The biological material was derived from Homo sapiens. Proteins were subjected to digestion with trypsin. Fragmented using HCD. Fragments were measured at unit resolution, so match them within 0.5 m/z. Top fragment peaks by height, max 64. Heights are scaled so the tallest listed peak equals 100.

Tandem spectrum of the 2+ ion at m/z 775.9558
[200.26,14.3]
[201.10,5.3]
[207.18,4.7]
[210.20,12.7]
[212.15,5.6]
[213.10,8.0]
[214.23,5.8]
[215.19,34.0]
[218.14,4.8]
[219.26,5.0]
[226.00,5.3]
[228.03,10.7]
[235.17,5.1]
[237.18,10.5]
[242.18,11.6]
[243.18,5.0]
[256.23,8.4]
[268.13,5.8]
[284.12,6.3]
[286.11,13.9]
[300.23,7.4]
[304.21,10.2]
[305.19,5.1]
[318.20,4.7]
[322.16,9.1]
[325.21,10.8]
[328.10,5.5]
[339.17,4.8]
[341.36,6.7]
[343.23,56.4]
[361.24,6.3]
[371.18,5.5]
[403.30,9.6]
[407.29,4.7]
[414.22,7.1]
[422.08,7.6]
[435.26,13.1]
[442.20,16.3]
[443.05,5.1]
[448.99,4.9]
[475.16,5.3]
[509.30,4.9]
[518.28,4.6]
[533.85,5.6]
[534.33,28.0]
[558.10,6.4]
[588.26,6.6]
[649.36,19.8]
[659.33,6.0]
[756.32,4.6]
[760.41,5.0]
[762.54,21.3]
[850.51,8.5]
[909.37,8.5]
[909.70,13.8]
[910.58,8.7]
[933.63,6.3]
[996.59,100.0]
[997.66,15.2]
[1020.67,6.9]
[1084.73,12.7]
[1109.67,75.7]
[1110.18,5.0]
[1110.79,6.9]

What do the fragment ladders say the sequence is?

Precursor neutral mass is 1549.897 Da (m/z 775.9558, charge state 2+).

Series: y; read from: C-terminus; start: water plus a proton (19.018):
y2 322.16: +303.14 = perhaps F + R, or M(+15.99) + R (order unknown)
y3 435.26: +113.10 = L/I
y4 534.33: +99.07 = V
y5 649.36: +115.03 = D
y6 762.54: +113.18 = L/I
y7 909.70: +147.16 = F
y8 996.59: +86.89 = S
y9 1109.67: +113.08 = L/I
Going from the last y ion to the whole peptide (MH+): 441.23 = a gap, left open

The b-ion series, read from the N-terminus, with a start of 1.007 (one proton):
b2 215.19: +214.18 = perhaps D + V, or L/I + T (order unknown)
b3 343.23: +128.04 = K/Q
b4 442.20: +98.97 = V

Reading, N- to C-terminus: [214.18](K/Q)VLSFLDVL[303.14] (unresolved stretches are given as masses). Read L as L or I.

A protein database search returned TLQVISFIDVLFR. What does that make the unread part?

214.18 = TL (calculated 214.132)
303.14 = FR (calculated 303.170)
The peptide's calculated mass is 1549.887 Da.

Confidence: strong
Interpreted peaks: 322.16 is y2 +FR, 435.26 is y3 +L, 534.33 is y4 +V, 649.36 is y5 +D, 762.54 is y6 +I, 909.70 is y7 +F, 996.59 is y8 +S, 1109.67 is y9 +I, 215.19 is b2 +TL, 343.23 is b3 +Q, 442.20 is b4 +V, 304.21 is y2-H2O, 325.21 is b3-H2O, 414.22 is a4, 443.05 is b4 isotope, 910.58 is y7 isotope, 997.66 is y8 isotope